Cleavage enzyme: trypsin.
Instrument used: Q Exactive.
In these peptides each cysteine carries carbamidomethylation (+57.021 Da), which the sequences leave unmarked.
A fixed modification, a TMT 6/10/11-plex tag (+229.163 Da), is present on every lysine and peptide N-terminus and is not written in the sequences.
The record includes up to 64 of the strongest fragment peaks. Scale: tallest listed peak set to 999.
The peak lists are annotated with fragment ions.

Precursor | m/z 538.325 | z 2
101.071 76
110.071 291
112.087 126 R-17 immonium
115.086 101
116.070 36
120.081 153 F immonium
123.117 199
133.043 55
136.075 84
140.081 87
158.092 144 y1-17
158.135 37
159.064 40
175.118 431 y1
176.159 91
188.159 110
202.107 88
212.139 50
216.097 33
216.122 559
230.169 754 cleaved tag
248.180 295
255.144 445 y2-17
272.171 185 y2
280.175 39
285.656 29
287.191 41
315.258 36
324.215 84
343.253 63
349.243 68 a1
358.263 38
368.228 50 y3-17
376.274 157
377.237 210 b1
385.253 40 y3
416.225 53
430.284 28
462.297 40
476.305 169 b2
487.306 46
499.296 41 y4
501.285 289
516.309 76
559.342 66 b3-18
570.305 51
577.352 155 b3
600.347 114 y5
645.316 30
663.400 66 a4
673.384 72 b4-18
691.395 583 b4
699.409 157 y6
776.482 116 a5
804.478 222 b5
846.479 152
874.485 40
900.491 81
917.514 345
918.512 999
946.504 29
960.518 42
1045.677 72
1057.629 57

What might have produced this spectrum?
FVTNLPR - 0.99

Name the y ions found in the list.
y1, y2, y3, y4, y5 and y6.

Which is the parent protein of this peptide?
Rubisco LSMT substrate-binding domain-containing protein (NEMVEDRAFT_v1g246352, A7SND2), residues 297 to 303.